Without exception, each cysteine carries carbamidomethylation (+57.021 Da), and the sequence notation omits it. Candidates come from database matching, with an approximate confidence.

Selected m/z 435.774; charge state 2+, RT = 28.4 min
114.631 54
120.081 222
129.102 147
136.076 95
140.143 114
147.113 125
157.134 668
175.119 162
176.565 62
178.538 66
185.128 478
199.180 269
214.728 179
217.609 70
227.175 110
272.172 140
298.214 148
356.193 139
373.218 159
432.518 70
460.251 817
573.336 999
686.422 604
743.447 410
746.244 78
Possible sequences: {"ALILSPTR": "favoured", "ALIISPTR": "outside chance"}
These differ only by I and L, which have the same mass.
Ion assignments for the leading candidate:
m/z 157.134: a2
m/z 175.119: y1
m/z 185.128: b2
m/z 199.180: internal-LI-CO
m/z 227.175: internal-LI
m/z 298.214: b3
m/z 356.193: y3-NH3
m/z 373.218: y3
m/z 460.251: y4
m/z 573.336: y5
m/z 686.422: y6

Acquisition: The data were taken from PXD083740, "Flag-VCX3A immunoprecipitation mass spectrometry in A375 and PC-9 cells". organism=Homo sapiens. Experimental condition: material: nuclear extract; genotype: doxycycline-inducible 3xFlag-VCX3A; extract: anti-Flag immunoprecipitate. The digestion used trypsin. Instrument used: Q Exactive HF. Fragmentation used: HCD.